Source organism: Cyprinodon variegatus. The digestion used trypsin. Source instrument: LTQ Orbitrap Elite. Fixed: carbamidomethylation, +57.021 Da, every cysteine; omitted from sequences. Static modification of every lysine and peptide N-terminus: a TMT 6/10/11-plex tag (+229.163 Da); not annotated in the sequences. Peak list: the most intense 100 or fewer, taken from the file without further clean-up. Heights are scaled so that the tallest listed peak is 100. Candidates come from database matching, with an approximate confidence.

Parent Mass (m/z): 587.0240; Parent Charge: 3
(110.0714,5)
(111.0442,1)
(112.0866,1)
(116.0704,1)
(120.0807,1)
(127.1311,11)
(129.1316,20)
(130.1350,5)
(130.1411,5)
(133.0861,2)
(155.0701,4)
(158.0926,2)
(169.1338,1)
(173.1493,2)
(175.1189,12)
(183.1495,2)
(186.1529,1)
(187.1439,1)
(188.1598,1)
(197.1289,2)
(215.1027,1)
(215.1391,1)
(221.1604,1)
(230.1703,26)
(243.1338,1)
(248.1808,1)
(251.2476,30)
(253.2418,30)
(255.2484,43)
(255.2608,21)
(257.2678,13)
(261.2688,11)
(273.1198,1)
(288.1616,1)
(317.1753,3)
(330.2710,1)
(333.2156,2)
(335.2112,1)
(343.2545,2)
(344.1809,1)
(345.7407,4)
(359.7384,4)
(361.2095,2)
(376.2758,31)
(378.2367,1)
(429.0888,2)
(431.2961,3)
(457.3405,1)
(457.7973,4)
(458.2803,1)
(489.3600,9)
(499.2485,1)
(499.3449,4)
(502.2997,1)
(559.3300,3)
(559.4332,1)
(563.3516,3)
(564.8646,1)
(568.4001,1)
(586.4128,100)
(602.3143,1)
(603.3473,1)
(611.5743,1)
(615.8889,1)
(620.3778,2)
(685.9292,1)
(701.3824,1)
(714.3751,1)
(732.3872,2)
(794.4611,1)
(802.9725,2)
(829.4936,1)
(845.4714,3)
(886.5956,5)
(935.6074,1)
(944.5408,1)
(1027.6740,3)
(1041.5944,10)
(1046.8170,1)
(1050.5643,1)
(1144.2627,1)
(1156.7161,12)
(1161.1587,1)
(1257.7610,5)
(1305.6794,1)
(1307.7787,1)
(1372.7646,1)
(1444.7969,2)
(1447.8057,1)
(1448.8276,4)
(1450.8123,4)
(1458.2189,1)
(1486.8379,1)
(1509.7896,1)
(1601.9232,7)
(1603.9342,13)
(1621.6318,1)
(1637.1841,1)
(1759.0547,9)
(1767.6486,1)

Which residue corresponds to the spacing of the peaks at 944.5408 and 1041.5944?
That is a gap of 97.0536, so it matches proline (P) (residue mass 97.0528).

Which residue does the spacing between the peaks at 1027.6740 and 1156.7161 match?
The step is 129.0421; glutamate (E) has residue mass 129.0426 and matches it.

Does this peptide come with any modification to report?
None.

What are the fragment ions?
| m/z | ion |
|---|---|
| 175.12 | y1 |
| 502.30 | y4 |
| 603.35 | y5 |
| 732.39 | y6 |
| 845.47 | y7 |
| 944.54 | y8 |
| 1041.59 | y9 |
| 361.21 | b1 |
| 359.74 | b2++ |
| 457.80 | b4++ |
| 1027.67 | b5 |
| 1156.72 | b6 |
| 1257.76 | b7 |
| 685.93 | b8++ |
| 158.09 | y1-NH3 |
| 273.12 | y2-NH3 |
| 714.38 | y6-H2O |
| 620.38 | b7-H2O++ |
| 333.22 | a1 |
| 1759.05 | parent |
| 112.09 | imm. R-NH3 |
| 230.17 | whole tag |
| 127.13 | tag reporter |
| 129.13 | tag reporter |
| 130.14 | tag reporter |
| 130.14 | tag reporter |

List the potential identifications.
1. MKPVLETLVDR: very strong, 99%

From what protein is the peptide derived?
UDP-glucuronosyltransferase (A0A3Q2D3P6), residues 37 to 47; it is shared, with other genes numbering 1.